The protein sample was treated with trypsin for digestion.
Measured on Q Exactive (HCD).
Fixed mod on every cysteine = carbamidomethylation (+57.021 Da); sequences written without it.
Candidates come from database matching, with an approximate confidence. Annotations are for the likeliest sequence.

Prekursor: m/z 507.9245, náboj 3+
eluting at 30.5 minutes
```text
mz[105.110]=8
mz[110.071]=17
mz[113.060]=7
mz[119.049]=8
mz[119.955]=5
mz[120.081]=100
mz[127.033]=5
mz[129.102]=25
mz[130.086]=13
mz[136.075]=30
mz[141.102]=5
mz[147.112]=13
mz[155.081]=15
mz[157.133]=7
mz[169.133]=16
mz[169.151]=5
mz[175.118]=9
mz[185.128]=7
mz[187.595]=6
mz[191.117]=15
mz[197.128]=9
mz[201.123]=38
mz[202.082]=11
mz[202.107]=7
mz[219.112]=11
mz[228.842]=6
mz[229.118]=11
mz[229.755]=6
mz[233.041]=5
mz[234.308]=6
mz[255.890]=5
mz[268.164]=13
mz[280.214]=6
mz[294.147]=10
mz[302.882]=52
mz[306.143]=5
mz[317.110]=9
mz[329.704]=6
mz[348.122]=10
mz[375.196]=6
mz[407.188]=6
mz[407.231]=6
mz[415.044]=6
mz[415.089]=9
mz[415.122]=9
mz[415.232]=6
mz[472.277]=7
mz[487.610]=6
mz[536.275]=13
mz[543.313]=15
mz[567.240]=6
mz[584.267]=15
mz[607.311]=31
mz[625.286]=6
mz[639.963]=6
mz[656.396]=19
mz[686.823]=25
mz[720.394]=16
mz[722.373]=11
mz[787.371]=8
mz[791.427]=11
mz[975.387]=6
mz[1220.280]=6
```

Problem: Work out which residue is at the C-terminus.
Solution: Lysine (K).

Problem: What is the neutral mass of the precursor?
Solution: First m/z − 1.00728, then × 3: 1520.752 Da.

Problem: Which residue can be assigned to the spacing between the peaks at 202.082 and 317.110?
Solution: A difference of 115.028 is observed; it matches aspartate (D), residue mass 115.027.

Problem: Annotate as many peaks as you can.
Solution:
- 147.11: y1
- 407.23: y3
- 536.28: y4
- 607.31: y5
- 720.39: y6
- 791.43: y7
- 202.08: b2
- 317.11: b3
- 584.27: b6
- 129.10: y1-H2O
- 130.09: y1-NH3
- 472.28: y4-CH4SO
- 543.31: y5-CH4SO
- 656.40: y6-CH4SO
- 567.24: b6-NH3
- 268.16: int(PVA)
- 348.12: int(AEM[Oxidation])
- 415.23: int(PVAF)
- 120.08: F immonium

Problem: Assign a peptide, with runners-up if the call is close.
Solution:
1. SNDPVAFALAEM[Oxidation]LK (confident, 99%)

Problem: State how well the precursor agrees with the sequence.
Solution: Computed m/z 507.9254, giving -1.8 ppm error.

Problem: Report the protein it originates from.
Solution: Tropomodulin-1 (Tmod1, P49813), residues 236 to 249.